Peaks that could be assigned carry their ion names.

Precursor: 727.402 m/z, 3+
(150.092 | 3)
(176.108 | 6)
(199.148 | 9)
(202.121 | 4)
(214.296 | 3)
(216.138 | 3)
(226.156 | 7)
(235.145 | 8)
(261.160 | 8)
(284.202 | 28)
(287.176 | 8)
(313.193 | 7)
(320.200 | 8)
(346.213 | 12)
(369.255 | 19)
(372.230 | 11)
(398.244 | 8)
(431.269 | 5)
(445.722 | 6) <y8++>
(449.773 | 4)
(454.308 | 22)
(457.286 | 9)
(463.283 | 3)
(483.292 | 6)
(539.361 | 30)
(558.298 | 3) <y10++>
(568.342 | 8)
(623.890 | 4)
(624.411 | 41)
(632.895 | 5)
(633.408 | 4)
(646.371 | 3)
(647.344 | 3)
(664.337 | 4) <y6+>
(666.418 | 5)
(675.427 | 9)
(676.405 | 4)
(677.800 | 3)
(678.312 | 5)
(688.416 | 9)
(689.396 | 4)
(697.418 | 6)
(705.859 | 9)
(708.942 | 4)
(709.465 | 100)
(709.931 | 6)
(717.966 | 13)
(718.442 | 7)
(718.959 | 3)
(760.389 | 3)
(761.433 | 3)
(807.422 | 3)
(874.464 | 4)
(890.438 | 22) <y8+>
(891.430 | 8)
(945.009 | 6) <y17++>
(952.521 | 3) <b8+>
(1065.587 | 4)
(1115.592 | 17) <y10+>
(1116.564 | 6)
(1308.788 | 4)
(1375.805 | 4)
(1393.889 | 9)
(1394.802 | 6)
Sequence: KYYLQGAKIPKPEASFSPR - 90%
Modifications: none; Chemical formula: C102H158N26O27; Monoisotopic mass: 2179.1790 Da; Explained intensity: 10%; Cleavages seen: 5 of 18; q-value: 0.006

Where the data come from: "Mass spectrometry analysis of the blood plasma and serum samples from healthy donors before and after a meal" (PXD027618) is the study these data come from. Source organism: Homo sapiens. No protease was added before measurement. Run on Q Exactive HF.